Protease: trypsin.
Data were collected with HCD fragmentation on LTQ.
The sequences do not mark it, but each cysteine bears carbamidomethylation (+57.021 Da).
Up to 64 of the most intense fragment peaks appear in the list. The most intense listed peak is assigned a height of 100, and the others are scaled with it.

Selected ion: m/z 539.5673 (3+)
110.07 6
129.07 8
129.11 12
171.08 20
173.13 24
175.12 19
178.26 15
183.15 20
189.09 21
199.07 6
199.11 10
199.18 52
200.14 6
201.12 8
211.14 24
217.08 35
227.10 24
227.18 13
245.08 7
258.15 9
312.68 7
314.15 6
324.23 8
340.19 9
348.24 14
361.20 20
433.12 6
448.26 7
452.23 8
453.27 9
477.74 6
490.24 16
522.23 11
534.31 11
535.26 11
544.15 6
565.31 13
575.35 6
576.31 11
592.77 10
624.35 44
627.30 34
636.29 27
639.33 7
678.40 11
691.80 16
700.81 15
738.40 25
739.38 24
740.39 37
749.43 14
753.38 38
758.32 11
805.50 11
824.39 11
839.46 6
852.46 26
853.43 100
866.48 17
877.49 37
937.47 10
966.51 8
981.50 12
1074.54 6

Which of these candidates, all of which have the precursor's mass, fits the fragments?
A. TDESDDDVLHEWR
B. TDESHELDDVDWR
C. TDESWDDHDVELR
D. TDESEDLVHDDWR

Option: A; peptide: TDESDDDVLHEWR. The number of matched b and y ions is 14 for A, 7 for B, 6 for C and 7 for D.

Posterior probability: 99%
What each peak is:
| m/z | ion |
|---|---|
| 110.07 | imm H |
| 175.12 | y1 |
| 189.09 | a2 |
| 199.07 | b2-H2O |
| 217.08 | b2 |
| 314.15 | y4++ |
| 361.20 | y2 |
| 433.12 | int SDDD |
| 477.74 | y7++ |
| 490.24 | y3 |
| 535.26 | y8++ |
| 592.77 | y9++ |
| 627.30 | y4 |
| 636.29 | y10++ |
| 691.80 | y11-H2O++ |
| 700.81 | y11++ |
| 740.39 | y5 |
| 758.32 | y12++ |
| 839.46 | y6 |